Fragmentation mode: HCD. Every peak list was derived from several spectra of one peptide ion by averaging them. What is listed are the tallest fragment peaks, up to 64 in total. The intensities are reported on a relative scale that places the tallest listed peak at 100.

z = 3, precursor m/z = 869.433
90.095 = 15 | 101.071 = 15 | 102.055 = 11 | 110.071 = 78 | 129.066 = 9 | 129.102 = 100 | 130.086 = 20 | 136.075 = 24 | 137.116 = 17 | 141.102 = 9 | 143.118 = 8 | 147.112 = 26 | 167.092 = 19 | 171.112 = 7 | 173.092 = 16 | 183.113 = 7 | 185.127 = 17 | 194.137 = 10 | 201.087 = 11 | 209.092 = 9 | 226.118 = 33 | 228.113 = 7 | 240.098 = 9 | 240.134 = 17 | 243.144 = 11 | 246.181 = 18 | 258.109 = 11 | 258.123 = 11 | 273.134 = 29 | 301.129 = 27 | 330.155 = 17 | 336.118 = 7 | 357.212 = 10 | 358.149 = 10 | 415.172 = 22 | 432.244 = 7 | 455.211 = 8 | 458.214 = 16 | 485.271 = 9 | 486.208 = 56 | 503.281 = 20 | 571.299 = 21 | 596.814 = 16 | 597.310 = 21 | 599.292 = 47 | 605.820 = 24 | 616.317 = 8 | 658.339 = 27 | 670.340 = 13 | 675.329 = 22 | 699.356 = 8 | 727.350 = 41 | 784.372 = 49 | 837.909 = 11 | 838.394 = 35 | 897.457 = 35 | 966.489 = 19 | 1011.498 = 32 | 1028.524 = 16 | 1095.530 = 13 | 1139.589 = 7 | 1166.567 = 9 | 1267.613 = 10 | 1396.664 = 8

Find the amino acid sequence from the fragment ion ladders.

At charge 3+, a precursor m/z of 869.433 gives a neutral mass of 2605.277 Da.

y ions in order from the C-terminus, measured from water plus a proton (19.018):
y1 147.112: +128.094 = K
y2 246.181: +99.069 = V
y4 503.281: +257.100 = a gap that could be A + W, or E + Q
y6 675.329: +172.048 = a gap that could be D + G
y7 838.394: +163.065 = Y
y8 966.489: +128.095 = K
y9 1095.530: +129.041 = E
y10 1166.567: +71.037 = A
y11 1267.613: +101.046 = T
y12 1396.664: +129.051 = E
Intact peptide (MH+) less the final y ion: 1209.62 = residues not identified by this step

b ions, from the N-terminus, starting at a proton (1.007):
b ion 358.149: +357.142 = residues not identified by this step
b ion 415.172: +57.023 = G
b ion 486.208: +71.036 = A
b ion 599.292: +113.084 = L/I
b ion 727.350: +128.058 = Q
b ion 784.372: +57.022 = G
b ion 897.457: +113.085 = L/I
b ion 1011.498: +114.041 = N
b ion 1139.589: +128.091 = K

b 1139.589 plus y 1396.664 differs from the neutral mass plus two protons by 71.04 = A

Sequence with mass gaps: (357.142 Da)GALQGLNKAETAEKY(172.048 Da)(257.100 Da)VK. Each L may be isoleucine.

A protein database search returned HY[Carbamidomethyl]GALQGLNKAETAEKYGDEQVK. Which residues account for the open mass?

- HY[Carbamidomethyl]: calculated 357.144, observed 357.142
- GD: calculated 172.048, observed 172.048
- EQ: calculated 257.101, observed 257.100
Calculated mass 2605.277 Da; observed 2605.277 Da.

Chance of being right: 99%
Assignments:
ion	m/z
y1 +K	147.112
y2 +V	246.181
y4 +EQ	503.281
y6 +GD	675.329
y7 +Y	838.394
y8 +K	966.489
y9 +E	1095.530
y10 +A	1166.567
y11 +T	1267.613
y12 +E	1396.664
b2 +HY[Carbamidomethyl]	358.149
b3 +G	415.172
b4 +A	486.208
b5 +L	599.292
b6 +Q	727.350
b7 +G	784.372
b8 +L	897.457
b9 +N	1011.498
b10 +K	1139.589
b11++ +A	605.820
b12++ +E	670.340
y1-H2O	129.102
y1-NH3	130.086
y3-NH3	357.212
y4-H2O	485.271
b11-H2O++	596.814
b11-NH3++	597.310
a2	330.155
a4	458.214
a5	571.299
a6	699.356
int GA	129.066
int GL-CO	143.118
int GL	171.112
int TA	173.092
int AL	185.127
int AE	201.087
int EQ-H2O	240.098
int NK	243.144
int EQ	258.109
int YGD	336.118
imm. Q	101.071
imm. E	102.055
imm. H	110.071
imm. Y	136.075